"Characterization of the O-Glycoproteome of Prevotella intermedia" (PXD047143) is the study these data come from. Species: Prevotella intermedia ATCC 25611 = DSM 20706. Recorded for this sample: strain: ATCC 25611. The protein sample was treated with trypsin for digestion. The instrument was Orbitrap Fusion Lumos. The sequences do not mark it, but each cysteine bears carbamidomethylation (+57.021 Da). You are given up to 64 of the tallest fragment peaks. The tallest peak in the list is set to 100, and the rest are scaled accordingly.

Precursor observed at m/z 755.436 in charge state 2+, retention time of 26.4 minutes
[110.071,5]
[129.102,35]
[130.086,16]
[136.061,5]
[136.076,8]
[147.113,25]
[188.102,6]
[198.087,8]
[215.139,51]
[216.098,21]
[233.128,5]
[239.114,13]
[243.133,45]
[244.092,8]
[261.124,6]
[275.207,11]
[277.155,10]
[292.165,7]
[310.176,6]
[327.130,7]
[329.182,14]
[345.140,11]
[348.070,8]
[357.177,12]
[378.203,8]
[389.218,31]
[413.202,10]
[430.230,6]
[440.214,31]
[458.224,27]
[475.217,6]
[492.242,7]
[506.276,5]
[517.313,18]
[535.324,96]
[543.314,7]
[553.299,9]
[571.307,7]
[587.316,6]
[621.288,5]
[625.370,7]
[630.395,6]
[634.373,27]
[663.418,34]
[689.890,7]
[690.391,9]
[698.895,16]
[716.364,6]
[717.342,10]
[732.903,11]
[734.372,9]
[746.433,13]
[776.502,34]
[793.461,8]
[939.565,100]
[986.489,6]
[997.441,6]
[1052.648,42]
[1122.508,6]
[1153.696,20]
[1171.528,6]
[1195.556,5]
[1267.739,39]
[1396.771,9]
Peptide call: IENTLYIKPYKK
Estimated confidence: 0.99
Not ruled out: none close
Mods: none; Calculated monoisotopic mass: 1508.8603 Da; Explained intensity: 88%; Backbone bonds with an ion: 10 of 11; Measured neutral mass: 1508.857 Da
Peaks accounted for:
147.113  y1
275.207  y2
535.324  y4
663.418  y5
776.502  y6
939.565  y7
1052.648  y8
1153.696  y9
1267.739  y10
634.373  y10²⁺
1396.771  y11
698.895  y11²⁺
243.133  b2
357.177  b3
458.224  b4
571.307  b5
734.372  b6
129.102  y1-H2O
130.086  y1-NH3
517.313  y4-H2O
625.370  y10-H2O²⁺
689.890  y11-H2O²⁺
440.214  b4-H2O
553.299  b5-H2O
716.364  b6-H2O
717.342  b6-NH3
215.139  a2
329.182  a3
430.230  a4
543.314  a5
746.433  parent-H2O²⁺
188.102  int(NT-CO)
198.087  int(NT-H2O)
216.098  int(NT)
233.128  int(PY-CO)
244.092  int(EN)
261.124  int(PY)
277.155  int(LY)
292.165  int(YK)
327.130  int(ENT-H2O)
345.140  int(ENT)
378.203  int(TLY)
389.218  int(KPY)
492.242  int(NTLY)
136.076  immonium Y
690.391  y11-H2O²⁺ M+1